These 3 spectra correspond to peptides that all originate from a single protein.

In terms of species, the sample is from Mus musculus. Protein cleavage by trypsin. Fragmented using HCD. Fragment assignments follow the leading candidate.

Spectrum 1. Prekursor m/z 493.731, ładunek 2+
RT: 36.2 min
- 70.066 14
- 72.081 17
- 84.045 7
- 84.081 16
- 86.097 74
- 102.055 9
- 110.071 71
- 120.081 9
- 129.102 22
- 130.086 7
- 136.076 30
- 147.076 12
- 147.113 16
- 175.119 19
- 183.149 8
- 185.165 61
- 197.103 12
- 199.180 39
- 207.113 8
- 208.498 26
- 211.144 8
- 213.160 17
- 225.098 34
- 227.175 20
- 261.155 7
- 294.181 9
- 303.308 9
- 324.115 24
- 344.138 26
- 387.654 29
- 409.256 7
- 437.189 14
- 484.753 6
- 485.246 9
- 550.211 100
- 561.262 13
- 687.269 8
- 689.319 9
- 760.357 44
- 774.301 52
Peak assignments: 175.12 is y1 | 324.12 is y2 | 550.21 is y4 | 687.27 is y5 | 344.14 is y5^2 | 774.30 is y6 | 387.65 is y6^2 | 437.19 is y7^2 | 213.16 is b2 | 185.17 is a2 | 197.10 is internal SH-28 | 225.10 is internal SH | 70.07 is P immonium | 72.08 is V immonium | 84.05 is E-18 immonium | 86.10 is L/I immonium | 102.06 is E immonium | 110.07 is H immonium
Suggested sequence: LVSHPEC[Methylthio]R
Estimated probability: 0.99
Runners-up: none found

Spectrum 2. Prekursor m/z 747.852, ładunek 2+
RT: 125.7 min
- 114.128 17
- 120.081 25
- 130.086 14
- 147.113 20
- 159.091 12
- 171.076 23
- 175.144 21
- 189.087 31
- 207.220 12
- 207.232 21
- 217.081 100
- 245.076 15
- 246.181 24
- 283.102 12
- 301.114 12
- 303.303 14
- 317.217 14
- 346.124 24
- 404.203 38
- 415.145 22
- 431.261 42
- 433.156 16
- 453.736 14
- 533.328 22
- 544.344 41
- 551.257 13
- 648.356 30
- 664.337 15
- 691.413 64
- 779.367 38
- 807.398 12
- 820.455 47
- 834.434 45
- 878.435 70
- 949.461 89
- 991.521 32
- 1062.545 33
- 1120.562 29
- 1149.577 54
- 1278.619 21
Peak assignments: 147.11 is y1 | 246.18 is y2 | 533.33 is y5 | 648.36 is y6 | 834.43 is y7 | 949.46 is y8 | 1062.55 is y9 | 1149.58 is y10 | 1278.62 is y11 | 217.08 is b2 | 346.12 is b3 | 433.16 is b4 | 130.09 is y1-17 | 415.15 is b4-18 | 189.09 is a2 | 245.08 is internal DE | 159.09 is W immonium
Suggested sequence: TDESLDWDSSLVK
Estimated probability: 0.99
Runners-up: none found

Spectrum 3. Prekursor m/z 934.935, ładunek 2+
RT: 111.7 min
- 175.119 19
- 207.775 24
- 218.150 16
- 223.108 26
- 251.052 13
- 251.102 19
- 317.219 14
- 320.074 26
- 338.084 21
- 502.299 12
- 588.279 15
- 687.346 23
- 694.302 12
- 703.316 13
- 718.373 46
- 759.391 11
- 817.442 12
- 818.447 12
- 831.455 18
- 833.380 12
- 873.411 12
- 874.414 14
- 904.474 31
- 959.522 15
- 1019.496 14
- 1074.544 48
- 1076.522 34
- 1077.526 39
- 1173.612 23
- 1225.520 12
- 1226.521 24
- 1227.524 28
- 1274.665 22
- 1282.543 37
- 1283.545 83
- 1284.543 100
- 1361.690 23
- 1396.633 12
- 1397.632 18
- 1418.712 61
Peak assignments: 218.15 is y2 | 317.22 is y3 | 831.46 is y8 | 959.52 is y9 | 1074.54 is y10 | 1173.61 is y11 | 1274.67 is y12 | 1361.69 is y13 | 1418.71 is y14 | 251.05 is b2 | 338.08 is b3 | 320.07 is b3-18
Suggested sequence: TC[Methylthio]SIGSTVDQANESIVAK
Estimated probability: 0.99
Runners-up: none found
Apparently also in the isolation window: SYVTHVADSTNNNLGC[Methylthio]GDSVSEEVVR, charge 3, m/z 933.42; its peaks: 175.12 is y1 | 251.10 is b2 | 502.30 is y4 | 588.28 is b5 | 687.35 is b6 | 718.37 is y6 | 817.44 is y7 | 873.41 is b8 | 904.47 is y8 | 1019.50 is y9 | 1076.52 is y10 | 1225.52 is y11 | 1282.54 is y12

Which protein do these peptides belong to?
Rac GTPase-activating protein 1 (Racgap1, Q9WVM1).

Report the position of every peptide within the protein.
TDESLDWDSSLVK (162-174), TCSIGSTVDQANESIVAK (202-219), LVSHPECR (322-329).

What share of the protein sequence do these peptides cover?
6% of the sequence (39 out of 628 residues).